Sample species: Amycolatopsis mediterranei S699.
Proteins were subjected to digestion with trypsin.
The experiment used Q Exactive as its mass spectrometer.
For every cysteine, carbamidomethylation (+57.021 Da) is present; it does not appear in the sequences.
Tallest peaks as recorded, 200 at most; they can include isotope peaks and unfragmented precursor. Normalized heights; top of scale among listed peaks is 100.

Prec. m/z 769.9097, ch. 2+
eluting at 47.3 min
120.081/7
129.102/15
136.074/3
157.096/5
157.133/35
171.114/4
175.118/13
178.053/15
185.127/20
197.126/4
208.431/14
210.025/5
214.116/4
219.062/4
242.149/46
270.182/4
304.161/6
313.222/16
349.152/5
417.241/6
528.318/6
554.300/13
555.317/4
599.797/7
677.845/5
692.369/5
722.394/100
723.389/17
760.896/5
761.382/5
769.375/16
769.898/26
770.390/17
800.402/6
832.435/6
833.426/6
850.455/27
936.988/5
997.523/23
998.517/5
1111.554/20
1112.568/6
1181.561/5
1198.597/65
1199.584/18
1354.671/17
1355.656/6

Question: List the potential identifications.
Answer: AIGVSNFQPAHLER (confidence 0.99)

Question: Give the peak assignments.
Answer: Imm-F 120.081, int GV-CO 129.102, int GV 157.096, a2 157.133, int IG 171.114, y1 175.118, b2 185.127, b3 242.149, int IGV 270.182, y2 304.161, int SNF 349.152, y3 417.241, y4 554.300, y10++ 599.797, y12++ 677.845, y6 722.394, parent-H2O++ 760.896, parent-NH3++ 761.382, b8-NH3 800.402, y7-H2O 832.435, y7-NH3 833.426, y7 850.455, y8 997.523, y9 1111.554, y10-NH3 1181.561, y10 1198.597, y12 1354.671

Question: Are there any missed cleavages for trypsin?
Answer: None were missed.

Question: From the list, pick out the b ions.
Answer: b2 and b3.

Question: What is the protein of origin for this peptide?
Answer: Oxidoreductase (RAM_34775, A0A9R0P331), residues 136 to 149.